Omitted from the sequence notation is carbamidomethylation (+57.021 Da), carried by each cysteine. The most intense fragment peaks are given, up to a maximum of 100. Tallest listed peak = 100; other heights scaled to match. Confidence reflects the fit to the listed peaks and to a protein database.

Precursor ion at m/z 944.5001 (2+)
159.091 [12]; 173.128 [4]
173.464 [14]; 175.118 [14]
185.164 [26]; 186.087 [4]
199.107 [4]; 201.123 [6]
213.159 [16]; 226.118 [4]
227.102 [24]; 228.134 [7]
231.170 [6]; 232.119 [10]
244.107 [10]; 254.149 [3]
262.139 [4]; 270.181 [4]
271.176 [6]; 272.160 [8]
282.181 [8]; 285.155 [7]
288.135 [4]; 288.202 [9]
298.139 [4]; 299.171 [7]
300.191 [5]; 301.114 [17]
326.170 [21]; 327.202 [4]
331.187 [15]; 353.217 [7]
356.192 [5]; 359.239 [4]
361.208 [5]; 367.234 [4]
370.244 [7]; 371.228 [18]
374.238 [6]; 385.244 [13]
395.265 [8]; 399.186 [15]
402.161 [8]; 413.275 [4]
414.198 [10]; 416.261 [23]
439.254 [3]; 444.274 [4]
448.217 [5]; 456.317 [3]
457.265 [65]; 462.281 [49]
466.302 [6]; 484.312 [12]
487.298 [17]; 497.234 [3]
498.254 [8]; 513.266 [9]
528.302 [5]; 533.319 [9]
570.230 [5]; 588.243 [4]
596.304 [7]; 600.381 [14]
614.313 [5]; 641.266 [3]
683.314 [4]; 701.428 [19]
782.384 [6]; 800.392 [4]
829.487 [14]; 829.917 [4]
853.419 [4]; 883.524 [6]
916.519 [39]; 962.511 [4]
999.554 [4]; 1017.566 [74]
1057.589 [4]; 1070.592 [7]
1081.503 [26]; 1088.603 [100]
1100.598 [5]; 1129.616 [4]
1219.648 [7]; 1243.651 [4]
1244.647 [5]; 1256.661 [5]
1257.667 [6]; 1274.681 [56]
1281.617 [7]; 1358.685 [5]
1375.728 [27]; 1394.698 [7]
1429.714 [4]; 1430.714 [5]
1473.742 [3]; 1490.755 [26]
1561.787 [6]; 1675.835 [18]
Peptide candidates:
  VLGGADTWATSQTIAGAIR, likely
  VLGGADTWATSQTLAGAIR, long shot
Marked peaks (best match): 159.091 Imm-W, 175.118 y1, 185.164 a2, 186.087 int GGA, 213.159 b2, 228.134 int LGG, 270.181 b3, 271.176 y2-NH3, 288.135 int TW, 288.202 y2, 299.171 int LGGA, 301.114 int GGAD, 327.202 b4, 359.239 y3, 416.261 y4, 487.298 y5, 513.266 b6, 596.304 b7-H2O, 600.381 y6, 614.313 b7, 701.428 y7, 782.384 b8-H2O, 800.392 b8, 829.487 y8, 853.419 b9-H2O, 916.519 y9, 999.554 y10-H2O, 1017.566 y10, 1070.592 y11-H2O, 1088.603 y11, 1256.661 y12-H2O, 1257.667 y12-H2O M+1, 1274.681 y12, 1375.728 y13, 1473.742 y14-NH3, 1490.755 y14, 1561.787 y15, 1675.835 y17

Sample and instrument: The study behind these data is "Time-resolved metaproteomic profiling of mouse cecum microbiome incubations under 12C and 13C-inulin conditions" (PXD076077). Proteolysis was carried out with trypsin. Run on Orbitrap Fusion, fragmented with HCD.